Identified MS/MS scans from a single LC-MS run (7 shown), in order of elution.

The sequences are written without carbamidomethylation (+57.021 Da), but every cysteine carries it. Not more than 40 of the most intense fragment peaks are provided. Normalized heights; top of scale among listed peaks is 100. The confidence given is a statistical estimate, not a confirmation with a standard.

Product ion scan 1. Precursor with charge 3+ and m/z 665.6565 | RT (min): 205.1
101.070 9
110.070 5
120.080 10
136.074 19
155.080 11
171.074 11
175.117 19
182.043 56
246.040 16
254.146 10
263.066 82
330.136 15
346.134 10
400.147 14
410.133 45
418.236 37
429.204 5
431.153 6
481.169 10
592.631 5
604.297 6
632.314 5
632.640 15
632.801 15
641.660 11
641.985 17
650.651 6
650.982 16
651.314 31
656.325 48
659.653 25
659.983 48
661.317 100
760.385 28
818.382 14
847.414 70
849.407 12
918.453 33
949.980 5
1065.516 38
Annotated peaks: {"y1 +R": 175.117, "y4 +GSV": 418.236, "y6 +AD": 604.297, "y7 +G": 661.317, "y8 +V": 760.385, "y9 +S": 847.414, "y10 +A": 918.453, "y11 +F": 1065.516, "imm. F": 120.080}
Sequence: [Acetyl]-SRAGGGRDMFASVGADGSVR - strong, 90%
Molecular formula: C80H131N29O29S
Calculated mass: 1993.9388 Da
Explained intensity: 36%
Protein's organism: Homo sapiens
Measured neutral mass: 1993.948 Da

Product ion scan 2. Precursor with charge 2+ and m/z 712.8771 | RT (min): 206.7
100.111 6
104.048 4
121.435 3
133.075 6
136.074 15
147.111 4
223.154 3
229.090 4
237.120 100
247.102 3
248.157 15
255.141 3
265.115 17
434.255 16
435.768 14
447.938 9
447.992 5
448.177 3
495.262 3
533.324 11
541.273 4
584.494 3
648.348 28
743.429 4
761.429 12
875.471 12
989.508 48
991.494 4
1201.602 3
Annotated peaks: {"y1 +K": 147.111, "y2 +T": 248.157, "y4 +SV": 434.255, "y5 +V": 533.324, "y6 +D": 648.348, "y7 +L": 761.429, "y8 +N": 875.471, "y9 +N": 989.508, "y9(2+)": 495.262, "b2-18": 255.141, "int NN": 229.090, "int TY-28": 237.120, "int TY-18": 247.102, "int TY": 265.115, "imm. Y": 136.074}
Sequence: [Carbamyl]-KTYNNLDVSVTK - strong, 90%
Molecular formula: C61H101N17O22
Calculated mass: 1423.7307 Da
Explained intensity: 80%
Protein's organism: Homo sapiens
Measured neutral mass: 1423.740 Da

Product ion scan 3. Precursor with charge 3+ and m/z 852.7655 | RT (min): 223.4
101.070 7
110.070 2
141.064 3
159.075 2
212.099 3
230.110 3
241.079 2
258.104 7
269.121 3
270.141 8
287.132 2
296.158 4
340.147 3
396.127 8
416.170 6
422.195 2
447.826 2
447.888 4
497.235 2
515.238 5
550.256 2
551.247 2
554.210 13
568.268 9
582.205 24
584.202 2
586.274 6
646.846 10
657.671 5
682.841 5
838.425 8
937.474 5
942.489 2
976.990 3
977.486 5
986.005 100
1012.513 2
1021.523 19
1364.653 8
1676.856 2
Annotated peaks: {"y9": 942.489, "y13": 1364.653, "y13(2+)": 682.841, "y16(2+) +PLT": 838.425, "y18(2+) +PT": 937.474, "y19(2+) +P": 986.005, "y20(2+) +A": 1021.523, "b2 +GT": 159.075, "b3 +Q": 287.132, "b4 +E": 416.170, "b5 +V": 515.238, "b6 +A": 586.274, "y19-18(2+)": 976.990, "y19-17(2+)": 977.486, "y20-18(2+)": 1012.513, "b2-18": 141.064, "b3-18": 269.121, "b5-18": 497.235, "b6-18": 568.268, "int TQ-18": 212.099, "int TQ": 230.110, "int QE": 258.104, "int PPT": 296.158, "imm. Q": 101.070, "imm. H": 110.070}
Sequence: GTQEVAPPTPLTPTSHTANTSPRPV - strong, 90%
Molecular formula: C110H178N32O38
Calculated mass: 2555.2980 Da
Explained intensity: 71%
Protein's organism: Homo sapiens
Measured neutral mass: 2555.275 Da

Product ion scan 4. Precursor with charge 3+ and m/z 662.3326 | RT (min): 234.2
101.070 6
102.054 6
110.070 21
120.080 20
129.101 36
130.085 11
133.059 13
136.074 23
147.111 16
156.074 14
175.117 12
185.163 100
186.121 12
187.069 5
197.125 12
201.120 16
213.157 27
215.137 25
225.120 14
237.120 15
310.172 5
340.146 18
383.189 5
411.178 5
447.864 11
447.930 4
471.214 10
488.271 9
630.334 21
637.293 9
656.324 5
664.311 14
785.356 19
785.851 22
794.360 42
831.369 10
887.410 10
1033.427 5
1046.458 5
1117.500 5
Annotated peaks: {"y1 +K": 147.111, "y2 +Y": 310.172, "y6": 831.369, "y8 +NT": 1046.458, "y9 +A": 1117.500, "y13(2+)": 794.360, "b2 +LV": 213.157, "y1-18": 129.101, "y1-17": 130.085, "y13-18(2+)": 785.356, "y13-17(2+)": 785.851, "a2": 185.163, "prec-18(3+)": 656.324, "int GK": 186.121, "int PPFE": 471.214, "imm. Q": 101.070, "imm. E": 102.054, "imm. F": 120.080, "imm. Y": 136.074}
Sequence: LVGKPPFEANTYQETYK - strong, 90%
Molecular formula: C92H137N21O28
Calculated mass: 1983.9942 Da
Explained intensity: 60%
Protein's organism: Homo sapiens
Measured neutral mass: 1983.976 Da

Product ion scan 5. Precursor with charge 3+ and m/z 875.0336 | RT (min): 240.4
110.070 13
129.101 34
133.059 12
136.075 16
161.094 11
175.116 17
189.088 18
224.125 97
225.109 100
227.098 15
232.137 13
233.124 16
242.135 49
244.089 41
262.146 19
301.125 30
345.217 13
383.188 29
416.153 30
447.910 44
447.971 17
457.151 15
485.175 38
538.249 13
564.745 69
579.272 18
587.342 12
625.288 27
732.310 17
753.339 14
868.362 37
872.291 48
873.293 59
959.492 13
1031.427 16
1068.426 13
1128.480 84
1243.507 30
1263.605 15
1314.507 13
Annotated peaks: {"y1 +R": 175.116, "y2 +S": 262.146, "y4 +FE": 538.249, "y5 +S": 625.288, "y6 +Q": 753.339, "y7 +D": 868.362, "y8 +Y": 1031.427, "y9 +P": 1128.480, "y9(2+)": 564.745, "y10 +D": 1243.507, "int PVAD": 383.188, "int YHD": 416.153, "int PDDE": 457.151, "imm. H": 110.070, "imm. Y": 136.075}
Sequence: [Acetyl]-AQYHDPDDEPVADPYDQSFESR - strong, 90%
Molecular formula: C113H155N29O44
Calculated mass: 2622.0783 Da
Explained intensity: 36%
Protein's organism: Homo sapiens
Measured neutral mass: 2622.079 Da

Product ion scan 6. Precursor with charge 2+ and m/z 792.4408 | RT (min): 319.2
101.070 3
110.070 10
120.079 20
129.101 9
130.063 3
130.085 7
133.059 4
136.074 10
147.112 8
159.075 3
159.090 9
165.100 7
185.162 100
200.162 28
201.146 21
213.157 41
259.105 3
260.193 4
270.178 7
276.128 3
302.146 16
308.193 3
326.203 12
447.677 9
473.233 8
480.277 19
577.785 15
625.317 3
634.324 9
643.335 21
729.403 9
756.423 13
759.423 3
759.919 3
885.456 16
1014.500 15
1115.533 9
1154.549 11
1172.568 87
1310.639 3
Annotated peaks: {"y1 +K": 147.112, "y2 +L": 260.193, "y4 +GY": 480.277, "y5 +Y": 643.335, "y6 +L": 756.423, "y7 +E": 885.456, "y8 +E": 1014.500, "y9 +T": 1115.533, "y10 +G": 1172.568, "y1-18": 129.101, "y1-17": 130.085, "y10-18": 1154.549, "y10-18(2+)": 577.785, "y11-18(2+)": 634.324, "int VLG": 270.178, "imm. Y": 136.074}
Sequence: AKVLGTEELYGYLK - strong, 90%
Molecular formula: C74H118N16O22
Calculated mass: 1582.8607 Da
Explained intensity: 45%
Protein's organism: Homo sapiens
Measured neutral mass: 1582.867 Da

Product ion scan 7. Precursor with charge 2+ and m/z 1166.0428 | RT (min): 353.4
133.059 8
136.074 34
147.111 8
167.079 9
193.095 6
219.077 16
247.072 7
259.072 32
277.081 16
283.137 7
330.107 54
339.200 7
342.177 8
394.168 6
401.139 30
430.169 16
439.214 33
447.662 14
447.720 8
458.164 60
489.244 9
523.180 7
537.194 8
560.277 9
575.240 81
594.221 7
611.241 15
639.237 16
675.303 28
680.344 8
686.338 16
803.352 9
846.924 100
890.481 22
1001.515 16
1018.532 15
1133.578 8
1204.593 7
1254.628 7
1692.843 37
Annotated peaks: {"y1 +K": 147.111, "y3 +YE": 439.214, "y7": 890.481, "y9 +DQ": 1133.578, "y14": 1692.843, "y14(2+)": 846.924, "b2 +EM[Oxidation]": 277.081, "b6": 639.237, "y8-17": 1001.515, "b2-18": 259.072, "b3-18": 330.107, "b5-18": 458.164, "b6-64": 575.240, "a6": 611.241, "int M[Oxidation]A": 219.077, "int QPI": 339.200, "int PPF": 342.177, "int PPFF": 489.244, "int PPFFA": 560.277, "int PPFFAD": 675.303, "imm. Y": 136.074}
Sequence: EM[Oxidation]AAGYPPFFADQPIQIYEK - strong, 90%
Molecular formula: C109H155N23O32S
Calculated mass: 2330.0929 Da
Explained intensity: 76%
Measured neutral mass: 2330.071 Da

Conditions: Taxon: Homo sapiens. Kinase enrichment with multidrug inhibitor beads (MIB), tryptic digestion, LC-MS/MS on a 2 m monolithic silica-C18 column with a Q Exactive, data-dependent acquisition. Recorded for this sample: extract: multidrug inhibitor bead kinase enrichment; method: 2 m monolithic silica-C18 column, Q Exactive. Fragmented using HCD.